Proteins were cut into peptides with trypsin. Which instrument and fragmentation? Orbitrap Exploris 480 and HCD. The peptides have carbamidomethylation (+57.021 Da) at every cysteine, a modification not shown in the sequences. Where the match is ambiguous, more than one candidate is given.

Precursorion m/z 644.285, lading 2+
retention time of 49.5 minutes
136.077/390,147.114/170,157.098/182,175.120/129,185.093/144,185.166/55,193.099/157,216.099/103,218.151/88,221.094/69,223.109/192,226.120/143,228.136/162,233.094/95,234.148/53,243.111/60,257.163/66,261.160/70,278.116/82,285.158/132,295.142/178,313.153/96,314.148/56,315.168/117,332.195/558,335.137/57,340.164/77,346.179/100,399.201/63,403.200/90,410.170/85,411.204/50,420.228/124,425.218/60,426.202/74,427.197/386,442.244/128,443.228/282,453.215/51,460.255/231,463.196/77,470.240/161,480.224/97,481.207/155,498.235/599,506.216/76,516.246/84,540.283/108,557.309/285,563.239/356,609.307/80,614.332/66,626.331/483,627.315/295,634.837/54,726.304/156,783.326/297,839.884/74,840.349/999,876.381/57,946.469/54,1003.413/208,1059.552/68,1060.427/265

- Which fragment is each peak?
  {"y9": 840.35, "imm(Y)": 136.08, "y6": 563.24, "y8": 783.33, "y11": 1060.43, "y10": 1003.41, "b3": 228.14, "y7": 726.30, "b4": 285.16, "y1": 175.12, "int. GYG": 278.12, "y5": 506.22, "a4": 257.16, "int. GYGG": 335.14}

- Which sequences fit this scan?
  {"GGLGYGGYGGGCGR": 0.99}

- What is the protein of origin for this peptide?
  Chorion class B protein L11 (P08827), residues 44 to 57 (other genes whose proteins hold it: 6).